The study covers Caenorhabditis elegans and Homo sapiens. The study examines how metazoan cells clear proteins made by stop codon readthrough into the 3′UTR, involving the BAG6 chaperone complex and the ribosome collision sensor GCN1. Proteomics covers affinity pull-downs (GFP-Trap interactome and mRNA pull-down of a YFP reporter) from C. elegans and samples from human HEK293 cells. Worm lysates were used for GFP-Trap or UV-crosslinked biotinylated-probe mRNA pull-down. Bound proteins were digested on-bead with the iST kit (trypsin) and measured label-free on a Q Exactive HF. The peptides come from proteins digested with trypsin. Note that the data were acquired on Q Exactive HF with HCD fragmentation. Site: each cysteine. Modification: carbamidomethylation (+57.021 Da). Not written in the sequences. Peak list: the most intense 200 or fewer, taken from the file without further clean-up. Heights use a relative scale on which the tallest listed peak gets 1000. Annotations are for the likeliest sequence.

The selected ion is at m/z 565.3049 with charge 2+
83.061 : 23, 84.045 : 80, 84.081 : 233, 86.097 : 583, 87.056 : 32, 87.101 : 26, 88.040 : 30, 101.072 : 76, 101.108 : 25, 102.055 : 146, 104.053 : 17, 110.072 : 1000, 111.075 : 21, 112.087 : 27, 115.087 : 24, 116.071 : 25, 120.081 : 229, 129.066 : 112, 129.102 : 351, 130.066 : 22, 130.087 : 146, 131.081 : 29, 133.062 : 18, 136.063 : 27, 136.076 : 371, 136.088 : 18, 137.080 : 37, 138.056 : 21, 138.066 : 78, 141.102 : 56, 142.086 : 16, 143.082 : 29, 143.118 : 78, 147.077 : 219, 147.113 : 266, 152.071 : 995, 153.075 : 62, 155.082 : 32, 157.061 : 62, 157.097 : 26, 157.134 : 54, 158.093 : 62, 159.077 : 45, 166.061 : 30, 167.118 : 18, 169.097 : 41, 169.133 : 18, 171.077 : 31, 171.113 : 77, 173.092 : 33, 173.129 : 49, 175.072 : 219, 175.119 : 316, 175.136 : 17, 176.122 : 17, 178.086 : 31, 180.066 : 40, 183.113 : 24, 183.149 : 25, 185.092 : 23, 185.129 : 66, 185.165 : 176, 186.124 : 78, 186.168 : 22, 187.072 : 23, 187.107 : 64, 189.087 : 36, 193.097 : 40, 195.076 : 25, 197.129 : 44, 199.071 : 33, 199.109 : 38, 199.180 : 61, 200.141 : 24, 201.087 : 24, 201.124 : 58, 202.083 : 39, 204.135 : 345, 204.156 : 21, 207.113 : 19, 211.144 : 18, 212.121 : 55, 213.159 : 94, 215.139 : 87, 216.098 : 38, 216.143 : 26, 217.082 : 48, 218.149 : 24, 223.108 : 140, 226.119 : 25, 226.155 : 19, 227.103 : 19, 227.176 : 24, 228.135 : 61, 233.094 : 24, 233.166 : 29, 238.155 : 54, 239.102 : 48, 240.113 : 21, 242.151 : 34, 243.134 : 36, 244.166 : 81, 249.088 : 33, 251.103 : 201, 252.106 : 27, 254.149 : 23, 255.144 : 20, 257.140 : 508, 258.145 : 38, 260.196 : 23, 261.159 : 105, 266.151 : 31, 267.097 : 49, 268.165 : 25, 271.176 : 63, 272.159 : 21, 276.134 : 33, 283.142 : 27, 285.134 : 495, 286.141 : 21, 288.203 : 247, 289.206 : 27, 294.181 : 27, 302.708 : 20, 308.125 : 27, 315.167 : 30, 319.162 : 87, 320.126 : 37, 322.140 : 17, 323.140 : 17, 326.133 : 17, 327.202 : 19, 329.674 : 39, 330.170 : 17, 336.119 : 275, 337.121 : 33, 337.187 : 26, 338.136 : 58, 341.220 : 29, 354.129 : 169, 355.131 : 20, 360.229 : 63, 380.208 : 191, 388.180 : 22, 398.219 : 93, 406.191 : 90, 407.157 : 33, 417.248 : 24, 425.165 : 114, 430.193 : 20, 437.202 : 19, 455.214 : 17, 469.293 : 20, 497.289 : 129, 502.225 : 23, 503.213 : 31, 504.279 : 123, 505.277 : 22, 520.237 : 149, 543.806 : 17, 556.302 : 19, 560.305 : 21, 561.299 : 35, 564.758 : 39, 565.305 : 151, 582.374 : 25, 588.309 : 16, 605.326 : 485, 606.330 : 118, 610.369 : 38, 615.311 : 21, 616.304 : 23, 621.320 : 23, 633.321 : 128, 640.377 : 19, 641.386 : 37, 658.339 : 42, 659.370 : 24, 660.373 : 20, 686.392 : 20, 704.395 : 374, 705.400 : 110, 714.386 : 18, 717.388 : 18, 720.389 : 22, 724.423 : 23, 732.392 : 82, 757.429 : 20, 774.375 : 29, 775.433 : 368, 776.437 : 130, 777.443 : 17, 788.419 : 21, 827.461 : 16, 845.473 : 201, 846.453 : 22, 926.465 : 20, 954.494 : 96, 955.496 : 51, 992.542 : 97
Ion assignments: 84.081 imm K-NH3; 86.097 imm L/I; 87.056 imm N; 87.101 imm L/I iso1; 88.040 imm D; 101.108 imm K; 110.072 imm H; 111.075 imm H iso1; 120.081 imm F; 129.102 y1-H2O+; 130.087 y1-NH3+; 147.113 y1+; 186.124 y2-H2O+; 187.107 y2-NH3+; 204.135 y2+; 257.140 a2+; 258.145 a2+ iso1; 285.134 b2+; 286.141 b2+ iso1; 315.167 INS internal; 319.162 y3+; 327.202 VIN internal; 360.229 FLV internal; 380.208 b3-H2O+; 388.180 y4-H2O+; 398.219 b3+; 406.191 y4+; 430.193 INSD internal; 469.293 a4+; 497.289 b4+; 502.225 y5-H2O+; 503.213 y5-NH3+; 520.237 y5+; 556.302 p-H2O++; 565.305 p++; 582.374 a5+; 610.369 b5+; 615.311 y6-H2O+; 633.321 y6+; 732.392 y7+; 827.461 y8-H2O+; 845.473 y8+; 926.465 b8+; 992.542 y9+
Interpretation: HFLVINSDGK
Probability: 99%
Modifications: none | Explained intensity: 38% | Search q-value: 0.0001 | Protein match: MOSC domain-containing protein (CELE_F56A11.5, U4PC34) | Species: Caenorhabditis elegans